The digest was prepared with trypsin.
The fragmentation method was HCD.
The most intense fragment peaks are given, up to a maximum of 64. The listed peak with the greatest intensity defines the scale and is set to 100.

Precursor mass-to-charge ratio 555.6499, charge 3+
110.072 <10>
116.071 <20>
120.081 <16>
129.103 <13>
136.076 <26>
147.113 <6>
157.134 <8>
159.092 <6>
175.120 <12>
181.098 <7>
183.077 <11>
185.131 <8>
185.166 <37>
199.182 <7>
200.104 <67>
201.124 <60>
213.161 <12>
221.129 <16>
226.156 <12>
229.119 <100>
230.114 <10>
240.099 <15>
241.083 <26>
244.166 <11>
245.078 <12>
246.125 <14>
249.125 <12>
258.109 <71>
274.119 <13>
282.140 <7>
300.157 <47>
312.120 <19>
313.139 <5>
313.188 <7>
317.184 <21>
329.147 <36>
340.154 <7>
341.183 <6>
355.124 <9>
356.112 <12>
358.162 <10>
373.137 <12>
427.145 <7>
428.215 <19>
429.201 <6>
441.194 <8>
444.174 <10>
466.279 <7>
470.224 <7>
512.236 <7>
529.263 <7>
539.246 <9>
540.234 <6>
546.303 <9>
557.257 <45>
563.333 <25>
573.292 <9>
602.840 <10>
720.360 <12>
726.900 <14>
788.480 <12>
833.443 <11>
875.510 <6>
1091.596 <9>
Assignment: LVTFITDSPKPPPPR [99%]
Formula: C78H125N19O21 | Calculated monoisotopic mass: 1663.9297 Da | Error: -1.1 ppm | Matched intensity: 15% | Order not fixed by the main ion series: L1-V2, T3-F4, T6-D7, P9-K10
Identified fragments:
ion	m/z
immonium F	120.081
y1	175.120
a2	185.166
b2	213.161
y4	466.279
y10++	546.303
y5	563.333
y11++	602.840
y13++	726.900
y7	788.480
y8	875.510
y10	1091.596